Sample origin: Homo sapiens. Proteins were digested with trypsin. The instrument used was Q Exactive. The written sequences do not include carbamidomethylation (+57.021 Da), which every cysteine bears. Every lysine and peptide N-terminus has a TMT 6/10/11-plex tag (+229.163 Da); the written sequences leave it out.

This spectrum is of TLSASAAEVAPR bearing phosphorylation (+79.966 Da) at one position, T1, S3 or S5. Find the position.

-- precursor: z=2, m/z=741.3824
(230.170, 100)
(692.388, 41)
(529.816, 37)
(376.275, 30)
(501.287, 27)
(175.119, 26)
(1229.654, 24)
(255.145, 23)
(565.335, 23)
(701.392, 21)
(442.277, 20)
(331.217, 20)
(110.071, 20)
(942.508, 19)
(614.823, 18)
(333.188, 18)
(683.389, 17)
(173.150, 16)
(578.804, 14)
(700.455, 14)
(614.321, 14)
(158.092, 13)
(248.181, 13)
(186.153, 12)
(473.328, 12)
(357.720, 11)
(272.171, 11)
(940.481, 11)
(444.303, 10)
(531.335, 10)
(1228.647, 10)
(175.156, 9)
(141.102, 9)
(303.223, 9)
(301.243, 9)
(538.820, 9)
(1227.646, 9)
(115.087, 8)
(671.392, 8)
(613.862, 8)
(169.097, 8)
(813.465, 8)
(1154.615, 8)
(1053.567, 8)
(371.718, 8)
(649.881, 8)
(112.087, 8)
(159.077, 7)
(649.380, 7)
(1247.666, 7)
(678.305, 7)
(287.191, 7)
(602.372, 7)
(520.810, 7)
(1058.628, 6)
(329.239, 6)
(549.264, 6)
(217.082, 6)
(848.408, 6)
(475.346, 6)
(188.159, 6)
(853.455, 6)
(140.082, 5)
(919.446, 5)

The peptide is TLSAS(+79.97)AAEVAPR, with the modification on S5. The fragment evidence, b3 at 531.335 and b4 at 602.372, agrees with S5 but not with S3. The observation of b1 at 331.217, b2 at 444.303 and b3 at 531.335 is consistent with S5 and inconsistent with T1.

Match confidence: 99%
Fragment matches: {"immonium R-NH3": 112.087, "y1-NH3": 158.092, "y1": 175.119, "whole tag": 230.170, "y2-NH3": 255.145, "y2": 272.171, "a1": 303.223, "b1": 331.217, "y4": 442.277, "b2": 444.303, "b3": 531.335, "b4": 602.372, "b5-H3PO4": 671.392, "prec-H3PO4 2+": 692.388, "b7-H3PO4": 813.465, "y9-H3PO4": 853.455, "y10-H3PO4": 940.481, "b8-H3PO4": 942.508, "y11-H3PO4": 1053.567}